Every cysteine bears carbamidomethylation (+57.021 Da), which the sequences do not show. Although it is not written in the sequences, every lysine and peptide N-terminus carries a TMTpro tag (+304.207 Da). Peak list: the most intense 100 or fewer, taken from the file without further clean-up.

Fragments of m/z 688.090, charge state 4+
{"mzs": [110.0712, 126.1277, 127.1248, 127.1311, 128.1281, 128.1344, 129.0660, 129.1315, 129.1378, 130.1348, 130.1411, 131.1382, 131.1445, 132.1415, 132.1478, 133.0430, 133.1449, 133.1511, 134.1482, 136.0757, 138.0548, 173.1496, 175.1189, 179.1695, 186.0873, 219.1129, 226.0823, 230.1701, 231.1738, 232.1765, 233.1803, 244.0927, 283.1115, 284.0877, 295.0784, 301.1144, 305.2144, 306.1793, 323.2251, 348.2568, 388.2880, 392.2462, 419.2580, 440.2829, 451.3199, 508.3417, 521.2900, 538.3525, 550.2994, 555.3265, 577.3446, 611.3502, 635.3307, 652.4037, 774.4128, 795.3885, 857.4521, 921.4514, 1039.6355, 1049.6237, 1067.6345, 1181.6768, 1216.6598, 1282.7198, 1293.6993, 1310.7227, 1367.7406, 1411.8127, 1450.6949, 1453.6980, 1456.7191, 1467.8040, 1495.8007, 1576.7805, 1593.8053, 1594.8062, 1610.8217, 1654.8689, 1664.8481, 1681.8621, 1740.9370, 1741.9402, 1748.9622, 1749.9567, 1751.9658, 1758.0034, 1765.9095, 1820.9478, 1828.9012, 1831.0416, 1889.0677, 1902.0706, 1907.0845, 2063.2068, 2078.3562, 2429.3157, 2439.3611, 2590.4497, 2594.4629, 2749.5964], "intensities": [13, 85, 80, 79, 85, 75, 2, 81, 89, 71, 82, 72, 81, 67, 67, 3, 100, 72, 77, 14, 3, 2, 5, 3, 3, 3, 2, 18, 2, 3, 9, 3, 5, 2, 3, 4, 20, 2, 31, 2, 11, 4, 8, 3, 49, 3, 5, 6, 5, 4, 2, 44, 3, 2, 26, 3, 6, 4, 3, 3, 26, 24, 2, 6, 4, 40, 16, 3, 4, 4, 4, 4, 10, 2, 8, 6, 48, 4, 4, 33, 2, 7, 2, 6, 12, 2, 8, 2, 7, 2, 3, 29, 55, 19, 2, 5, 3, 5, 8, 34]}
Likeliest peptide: SENKNEGQDAM[Oxidation]M[Oxidation]YCK (secure, 99%)
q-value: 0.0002
Species: Rattus norvegicus
Precursor neutral mass: 2748.331 Da
Residues whose order the peaks leave open: none
Ion assignments: 451.3199 (y1 +K); 611.3502 (y2 +C); 306.1793 (y2 2+); 774.4128 (y3 +Y); 921.4514 (y4 +M[Oxidation]); 392.2462 (b1 +S); 521.2900 (b2 +E); 635.3307 (b3 +N); 1067.6345 (b4 +K); 1181.6768 (b5 +N); 1310.7227 (b6 +E); 1367.7406 (b7 +G); 1495.8007 (b8 +Q); 1610.8217 (b9 +D); 1681.8621 (b10 +A); 1828.9012 (b11 +M[Oxidation]); 857.4521 (y4-CH4SO); 1049.6237 (b4-H2O); 1293.6993 (b6-NH3); 1593.8053 (b9-NH3); 1664.8481 (b10-NH3); 1039.6355 (a4); 1282.7198 (a6); 1467.8040 (a8); 186.0873 (GQ internal); 226.0823 (EN-H2O internal); 244.0927 (EN internal); 295.0784 (M[Oxidation]M[Oxidation] internal); 301.1144 (NEG internal); 133.0430 (Imm-C(cam)); 136.0757 (Imm-Y); 305.2144 (whole tag); 126.1277 (reporter); 127.1248 (reporter); 127.1311 (reporter); 128.1281 (reporter); 128.1344 (reporter); 129.1315 (reporter); 129.1378 (reporter); 130.1348 (reporter); 130.1411 (reporter); 131.1382 (reporter); 131.1445 (reporter); 132.1415 (reporter); 132.1478 (reporter); 133.1449 (reporter); 133.1511 (reporter); 134.1482 (reporter); 1594.8062 (b9-NH3 isotope)

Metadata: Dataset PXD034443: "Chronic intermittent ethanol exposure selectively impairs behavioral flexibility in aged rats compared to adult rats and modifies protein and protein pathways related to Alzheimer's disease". Source species: Rattus norvegicus. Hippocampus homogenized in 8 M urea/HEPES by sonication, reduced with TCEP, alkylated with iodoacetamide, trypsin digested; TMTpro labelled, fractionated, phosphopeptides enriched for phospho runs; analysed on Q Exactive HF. The peptides come from proteins digested with trypsin. The experiment used Q Exactive HF as its mass spectrometer.